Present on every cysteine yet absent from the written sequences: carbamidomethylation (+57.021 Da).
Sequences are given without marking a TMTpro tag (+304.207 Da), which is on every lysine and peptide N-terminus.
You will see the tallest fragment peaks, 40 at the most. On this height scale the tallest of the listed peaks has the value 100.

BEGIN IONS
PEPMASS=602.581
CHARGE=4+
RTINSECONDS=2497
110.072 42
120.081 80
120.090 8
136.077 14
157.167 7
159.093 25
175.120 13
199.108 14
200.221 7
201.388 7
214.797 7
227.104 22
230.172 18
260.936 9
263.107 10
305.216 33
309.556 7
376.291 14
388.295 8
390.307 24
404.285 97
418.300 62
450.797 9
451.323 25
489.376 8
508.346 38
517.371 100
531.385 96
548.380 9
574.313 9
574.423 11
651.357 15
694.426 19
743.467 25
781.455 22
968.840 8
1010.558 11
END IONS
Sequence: VIPEFDTPGHTQSWGK (prob. 99%)
Modifications: only the fixed ones | Molecular formula: C98[13C]14H169N23[15N]4O31 | Calculated mass: 2406.2829 Da | Share of listed intensity explained: 65% | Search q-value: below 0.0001 | Taxon: Mus musculus | Neutral mass: 2406.295 Da | Order not shown by the fragments: P3-E4, F5-T7, P8-G9, T11-Q12
Ions assigned: 110.072 immonium H, 120.081 immonium F, 159.093 immonium W, 199.108 int. TP, 227.104 int. PE, 263.107 int. FD, 305.216 cleaved tag, 376.291 a(1), 404.285 b(1), 451.323 y(1), 489.376 a(2), 508.346 y(2), 517.371 b(2), 574.313 y(7)²⁺, 651.357 y(9)²⁺, 694.426 y(3), 743.467 b(4), 781.455 y(4), 1010.558 y(6)

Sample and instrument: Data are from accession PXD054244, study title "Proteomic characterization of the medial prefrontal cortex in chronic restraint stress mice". Source species: Mus musculus. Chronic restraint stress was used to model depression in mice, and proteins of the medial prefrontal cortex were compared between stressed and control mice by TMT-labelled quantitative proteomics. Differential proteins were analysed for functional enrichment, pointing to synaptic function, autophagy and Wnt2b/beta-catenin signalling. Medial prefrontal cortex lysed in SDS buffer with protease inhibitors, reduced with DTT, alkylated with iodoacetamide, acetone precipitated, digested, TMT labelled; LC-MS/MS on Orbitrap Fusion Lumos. The sample: material: medial prefrontal cortex. Protease used: trypsin. MS instrument: Orbitrap Fusion Lumos.